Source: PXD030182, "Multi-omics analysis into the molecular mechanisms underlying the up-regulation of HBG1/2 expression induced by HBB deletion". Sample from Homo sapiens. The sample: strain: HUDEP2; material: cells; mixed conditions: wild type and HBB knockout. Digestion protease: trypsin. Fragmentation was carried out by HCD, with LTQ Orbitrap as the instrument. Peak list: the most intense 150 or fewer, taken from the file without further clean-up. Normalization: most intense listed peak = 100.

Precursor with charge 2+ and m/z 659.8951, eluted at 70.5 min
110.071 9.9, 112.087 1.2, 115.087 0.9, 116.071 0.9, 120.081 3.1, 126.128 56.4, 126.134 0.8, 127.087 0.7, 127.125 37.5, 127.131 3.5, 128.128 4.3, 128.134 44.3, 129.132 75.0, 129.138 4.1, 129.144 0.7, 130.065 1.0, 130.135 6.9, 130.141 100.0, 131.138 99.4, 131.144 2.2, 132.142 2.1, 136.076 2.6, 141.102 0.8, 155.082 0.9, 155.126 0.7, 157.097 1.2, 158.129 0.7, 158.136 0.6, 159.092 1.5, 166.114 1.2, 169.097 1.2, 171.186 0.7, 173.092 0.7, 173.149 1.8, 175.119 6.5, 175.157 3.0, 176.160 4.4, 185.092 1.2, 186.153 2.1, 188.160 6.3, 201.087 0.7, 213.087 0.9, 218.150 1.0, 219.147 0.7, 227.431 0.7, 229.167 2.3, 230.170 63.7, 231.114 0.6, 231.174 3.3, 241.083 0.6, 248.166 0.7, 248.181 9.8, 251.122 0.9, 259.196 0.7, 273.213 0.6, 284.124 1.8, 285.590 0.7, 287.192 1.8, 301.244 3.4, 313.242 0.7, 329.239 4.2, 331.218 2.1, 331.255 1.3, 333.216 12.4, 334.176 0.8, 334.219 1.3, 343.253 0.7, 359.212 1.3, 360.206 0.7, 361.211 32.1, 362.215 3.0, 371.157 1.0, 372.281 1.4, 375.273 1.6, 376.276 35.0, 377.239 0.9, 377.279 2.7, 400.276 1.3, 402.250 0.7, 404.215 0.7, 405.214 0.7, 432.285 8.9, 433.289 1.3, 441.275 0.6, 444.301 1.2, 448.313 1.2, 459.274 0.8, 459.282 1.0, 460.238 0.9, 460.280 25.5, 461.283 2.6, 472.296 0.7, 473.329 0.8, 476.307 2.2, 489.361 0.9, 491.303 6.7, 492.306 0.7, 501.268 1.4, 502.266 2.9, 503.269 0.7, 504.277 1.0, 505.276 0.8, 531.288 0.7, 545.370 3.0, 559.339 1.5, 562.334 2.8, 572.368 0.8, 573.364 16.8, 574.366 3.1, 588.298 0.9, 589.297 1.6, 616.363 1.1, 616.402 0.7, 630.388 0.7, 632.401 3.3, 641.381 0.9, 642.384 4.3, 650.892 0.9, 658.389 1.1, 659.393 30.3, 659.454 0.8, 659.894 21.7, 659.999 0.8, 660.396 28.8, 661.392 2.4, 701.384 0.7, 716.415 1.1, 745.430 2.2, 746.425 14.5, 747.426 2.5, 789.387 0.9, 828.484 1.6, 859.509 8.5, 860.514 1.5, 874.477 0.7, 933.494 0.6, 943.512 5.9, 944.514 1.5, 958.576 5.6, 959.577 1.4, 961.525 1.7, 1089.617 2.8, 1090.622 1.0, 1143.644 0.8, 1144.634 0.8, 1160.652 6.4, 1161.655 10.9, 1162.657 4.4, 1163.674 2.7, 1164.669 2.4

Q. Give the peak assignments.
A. 376.276 y1 +K[TMT6plex], 491.303 y2 +D, 746.425 y5 +SPA, 859.509 y6 +L, 958.576 y7 +V, 361.211 b1 +[TMT6plex]-M, 460.280 b2 +V, 573.364 b3 +L, 828.484 b6 +SPA, 943.512 b7 +D, 641.381 y4-18, 642.384 b4-18, 333.216 a1, 432.285 a2, 545.370 a3, 650.892 precursor-18^2+, 659.894 precursor^2+, 141.102 internal PA-28, 157.097 internal SP-28, 169.097 internal PA, 185.092 internal SP, 284.124 internal PAD, 371.157 internal SPAD, 230.170 tag ion, 126.128 tag reporter, 126.134 tag reporter, 127.125 tag reporter, 127.131 tag reporter, 128.128 tag reporter, 128.134 tag reporter, 129.132 tag reporter, 129.138 tag reporter, 129.144 tag reporter, 130.135 tag reporter, 130.141 tag reporter, 131.138 tag reporter, 131.144 tag reporter, 132.142 tag reporter isotope, 231.174 tag ion isotope, 334.219 a1 isotope, 362.215 b1 isotope, 377.279 y1 isotope, 433.289 a2 isotope, 461.283 b2 isotope, 492.306 y2 isotope, 574.366 b3 isotope, 660.396 precursor^2+ isotope, 747.426 y5 isotope, 860.514 y6 isotope, 944.514 b7 isotope, 959.577 y7 isotope

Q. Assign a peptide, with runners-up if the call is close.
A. [TMT6plex]-MVLSPADK[TMT6plex]
Assignment confidence: 98%